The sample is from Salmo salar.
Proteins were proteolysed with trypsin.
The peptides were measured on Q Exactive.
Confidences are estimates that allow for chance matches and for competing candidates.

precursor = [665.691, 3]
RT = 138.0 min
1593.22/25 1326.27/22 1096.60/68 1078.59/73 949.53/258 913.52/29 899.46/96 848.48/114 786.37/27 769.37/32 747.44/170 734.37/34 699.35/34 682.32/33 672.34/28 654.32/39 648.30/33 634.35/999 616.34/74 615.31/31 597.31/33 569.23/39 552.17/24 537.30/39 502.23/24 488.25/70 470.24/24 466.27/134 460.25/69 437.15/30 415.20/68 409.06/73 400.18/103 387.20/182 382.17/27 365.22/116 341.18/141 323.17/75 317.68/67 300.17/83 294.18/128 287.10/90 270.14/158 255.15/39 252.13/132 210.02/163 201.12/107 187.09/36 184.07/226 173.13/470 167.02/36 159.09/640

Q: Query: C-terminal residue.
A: K = lysine.

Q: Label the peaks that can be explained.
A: y2 = 294.18, y3 = 365.22, y4 = 466.27, y5 = 537.30, y6 = 634.35, y6++ = 317.68, y7 = 747.44, y8 = 848.48, y9 = 949.53, y10 = 1096.60, b2 = 201.12, b3 = 387.20, b5 = 615.31, b6 = 672.34, b7 = 786.37, b8 = 899.46, y6-H2O = 616.34, y10-H2O = 1078.59, b5-H2O = 597.31, b6-H2O = 654.32, a2 = 173.13, internal-PAT-H2O = 252.13, internal-PAT = 270.14, internal-DGN = 287.10, internal-LW = 300.17, internal-PATA = 341.18, internal-LDGN = 400.18, internal-WLD = 415.20, internal-PATAF = 488.25, imm W = 159.09

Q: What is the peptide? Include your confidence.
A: SLWLDGNLFTTLPATAFK
Certainty: 99%

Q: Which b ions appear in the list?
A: b2, b3, b5, b6, b7 and b8.

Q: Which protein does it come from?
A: Insulin-like growth factor-binding protein complex acid labile subunit (LOC106601095, A0A1S3R9S0), residues 72 to 89.

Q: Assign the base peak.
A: m/z 634.35 represents y6, namely the last 6 residues (PATAFK), charge 1+.

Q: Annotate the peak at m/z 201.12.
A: The peak at m/z 201.12 belongs to b2, i.e. the first 2 residues (SL), charge 1+.